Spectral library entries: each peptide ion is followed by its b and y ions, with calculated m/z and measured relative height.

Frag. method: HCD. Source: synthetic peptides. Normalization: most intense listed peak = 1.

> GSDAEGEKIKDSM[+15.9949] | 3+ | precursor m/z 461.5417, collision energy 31
(145.061, 0.200) [b2]
(166.053, 0.090) [y1]
(253.085, 0.090) [y2]
(260.088, 0.030) [b3]
(368.112, 0.030) [y3]
(369.197, 0.030) [y6²⁺]
(462.229, 0.180) [y8²⁺]
(496.207, 0.100) [y4]
(526.750, 0.210) [y9²⁺]
(562.269, 0.570) [y10²⁺]
(609.291, 0.140) [y5]
(619.782, 1.000) [y11²⁺]
(663.298, 0.050) [y12²⁺]
(737.386, 0.090) [y6]
(866.429, 0.030) [y7]
(923.450, 0.100) [y8]

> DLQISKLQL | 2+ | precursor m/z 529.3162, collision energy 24
(132.102, 0.219) [y1]
(229.118, 0.422) [b2]
(260.160, 0.125) [y2]
(343.198, 0.016) [b6²⁺]
(357.177, 0.688) [b3]
(373.245, 0.062) [y3]
(399.740, 0.031) [b7²⁺]
(415.261, 0.641) [y7²⁺]
(463.769, 0.219) [b8²⁺]
(470.261, 0.219) [b4]
(471.803, 0.078) [y8²⁺]
(501.340, 0.109) [y4]
(557.293, 0.078) [b5]
(588.372, 0.828) [y5]
(685.388, 0.062) [b6]
(701.456, 1.000) [y6]
(798.472, 0.156) [b7]
(829.514, 0.312) [y7]
(926.531, 0.188) [b8]

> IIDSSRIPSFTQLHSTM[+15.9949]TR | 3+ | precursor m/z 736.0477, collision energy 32
(175.119, 0.893) [y1]
(227.175, 0.322) [b2]
(276.167, 0.071) [y2]
(342.202, 0.107) [b3]
(374.674, 0.428) [y6²⁺]
(431.216, 0.214) [y7²⁺]
(524.250, 0.250) [y4]
(611.282, 0.857) [y5]
(672.367, 0.250) [b6]
(673.359, 0.214) [b12²⁺]
(711.346, 0.143) [y12²⁺]
(729.901, 0.071) [b13²⁺]
(748.341, 1.000) [y6]
(785.452, 0.393) [b7]
(798.431, 0.179) [b14²⁺]
(861.425, 0.357) [y7]
(892.471, 0.071) [b16²⁺]
(932.970, 0.214) [y16²⁺]
(969.536, 0.214) [b9]
(989.483, 0.214) [y8]
(990.484, 0.929) [y17²⁺]
(1047.026, 0.214) [y18²⁺]
(1090.531, 0.107) [y9]
(1116.605, 0.286) [b10]
(1217.652, 0.250) [b11]
(1345.711, 0.393) [b12]
(1458.795, 0.286) [b13]

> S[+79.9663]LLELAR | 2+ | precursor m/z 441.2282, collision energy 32
(175.119, 0.140) [y1]
(246.156, 0.090) [y2]
(281.090, 0.030) [b2]
(301.187, 0.050) [y5²⁺]
(359.240, 0.330) [y3]
(394.174, 0.030) [b3]
(488.283, 1.000) [y4]
(601.367, 0.720) [y5]
(714.451, 0.110) [y6]

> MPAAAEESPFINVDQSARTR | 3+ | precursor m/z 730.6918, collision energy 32
(175.119, 0.075) [y1]
(229.101, 0.150) [b2]
(300.138, 0.387) [b3]
(359.701, 0.125) [y6²⁺]
(371.175, 0.137) [b4]
(442.212, 0.088) [b5]
(523.771, 0.038) [y9²⁺]
(571.254, 0.050) [b6]
(702.373, 0.550) [y12²⁺]
(718.395, 0.225) [y6]
(745.889, 0.562) [y13²⁺]
(810.410, 0.475) [y14²⁺]
(833.422, 0.088) [y7]
(874.932, 0.638) [y15²⁺]
(910.450, 0.987) [y16²⁺]
(945.969, 0.950) [y17²⁺]
(981.487, 1.000) [y18²⁺]
(1030.014, 0.413) [y19²⁺]

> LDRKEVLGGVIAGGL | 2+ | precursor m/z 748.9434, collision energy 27
(132.102, 0.130) [y1]
(189.123, 0.310) [y2]
(229.118, 0.040) [b2]
(246.145, 0.250) [y3]
(317.182, 0.370) [y4]
(385.219, 0.060) [b3]
(427.758, 0.040) [b7²⁺]
(430.266, 0.270) [y5]
(456.269, 0.040) [b8²⁺]
(484.780, 0.170) [b9²⁺]
(513.314, 0.100) [b4]
(529.334, 0.020) [y6]
(534.314, 1.000) [b10²⁺]
(590.856, 0.820) [b11²⁺]
(626.375, 0.670) [b12²⁺]
(634.888, 0.260) [y13²⁺]
(642.357, 0.140) [b5]
(643.377, 0.100) [y8]
(654.885, 0.310) [b13²⁺]
(683.396, 0.260) [b14²⁺]
(692.401, 0.140) [y14²⁺]
(741.425, 0.310) [b6]
(756.461, 0.080) [y9]
(854.509, 0.360) [b7]
(911.531, 0.140) [b8]
(968.552, 0.150) [b9]
(1067.621, 0.520) [b10]
(1112.667, 0.020) [y12]
(1180.705, 0.400) [b11]
(1251.742, 0.120) [b12]
(1308.763, 0.040) [b13]
(1365.785, 0.030) [b14]

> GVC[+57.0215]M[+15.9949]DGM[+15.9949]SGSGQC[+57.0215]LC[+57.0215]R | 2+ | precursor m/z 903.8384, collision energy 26
(157.097, 0.020) [b2]
(175.119, 0.200) [y1]
(317.128, 0.230) [b3]
(335.150, 0.300) [y2]
(448.234, 0.200) [y3]
(464.163, 0.040) [b4]
(579.190, 0.140) [b5]
(608.264, 0.320) [y4]
(636.212, 0.040) [b6]
(736.323, 0.120) [y5]
(745.778, 0.090) [y13²⁺]
(783.247, 0.110) [b7]
(793.344, 0.380) [y6]
(825.794, 1.000) [y14²⁺]
(870.279, 0.090) [b8]
(880.376, 0.270) [y7]
(937.398, 0.470) [y8]
(1014.333, 0.050) [b10]
(1024.430, 0.630) [y9]
(1171.465, 0.110) [y10]
(1199.413, 0.040) [b12]
(1228.487, 0.300) [y11]
(1343.514, 0.270) [y12]
(1490.549, 0.040) [y13]